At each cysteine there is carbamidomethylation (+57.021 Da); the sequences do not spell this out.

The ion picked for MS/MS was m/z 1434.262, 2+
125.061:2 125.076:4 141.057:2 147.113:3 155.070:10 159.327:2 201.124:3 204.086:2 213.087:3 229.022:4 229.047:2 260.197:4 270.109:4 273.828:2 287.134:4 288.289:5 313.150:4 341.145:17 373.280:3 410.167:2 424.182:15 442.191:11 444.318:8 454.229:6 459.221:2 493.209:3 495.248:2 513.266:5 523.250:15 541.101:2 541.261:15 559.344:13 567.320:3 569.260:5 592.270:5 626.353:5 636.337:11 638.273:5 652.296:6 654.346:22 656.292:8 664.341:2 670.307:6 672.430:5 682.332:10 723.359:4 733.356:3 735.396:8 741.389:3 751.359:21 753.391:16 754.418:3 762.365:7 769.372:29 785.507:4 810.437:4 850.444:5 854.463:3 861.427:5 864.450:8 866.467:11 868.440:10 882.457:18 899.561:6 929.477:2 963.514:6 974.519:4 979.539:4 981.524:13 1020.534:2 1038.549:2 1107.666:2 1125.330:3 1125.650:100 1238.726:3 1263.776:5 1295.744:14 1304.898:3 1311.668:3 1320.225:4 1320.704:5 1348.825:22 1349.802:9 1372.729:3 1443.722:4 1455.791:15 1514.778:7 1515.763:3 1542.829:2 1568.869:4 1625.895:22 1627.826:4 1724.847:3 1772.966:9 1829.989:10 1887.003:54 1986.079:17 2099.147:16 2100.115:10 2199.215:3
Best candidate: DIPDGATVLVGGFGLCGIPENLIDALLK
Confidence: 99%
PTMs: only the fixed ones
Calculated mass: 2866.5150 Da
Matched intensity: 60%
Bond coverage: 22 of 27
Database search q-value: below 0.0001
Source protein: Succinyl-CoA:3-ketoacid coenzyme A transferase 1, mitochondrial (OXCT1, P55809)
Protein's organism: Homo sapiens
Precursor neutral mass: 2866.509 Da
Order not fixed by the main ion series: D1-I2, P3-A6, P19-E20
Assignments:
147.113,y1
260.197,y2
373.280,y3
444.318,y4
559.344,y5
672.430,y6
785.507,y7
899.561,y8
1125.650,y10
1238.726,y11
1295.744,y12
1455.791,y13
1568.869,y14
1625.895,y15
1772.966,y16
1829.989,y17
1887.003,y18
1986.079,y19
2099.147,y20
1320.225,y26++
569.260,b6
670.307,b7
769.372,b8
882.457,b9
981.524,b10
1038.549,b11
652.296,b7-H2O
751.359,b8-H2O
864.450,b9-H2O
963.514,b10-H2O
1020.534,b11-H2O
1724.847,b18-H2O
201.124,a2
541.261,a6
854.463,a9
213.087,int(PD)
270.109,int(PDG)
341.145,int(PEN)
442.191,int(PDGAT)
454.229,int(IPEN)

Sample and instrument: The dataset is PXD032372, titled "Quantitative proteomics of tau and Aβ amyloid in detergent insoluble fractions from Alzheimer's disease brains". This one is from Homo sapiens. The proteins had been digested by trypsin. Which instrument and fragmentation? Orbitrap Eclipse and HCD.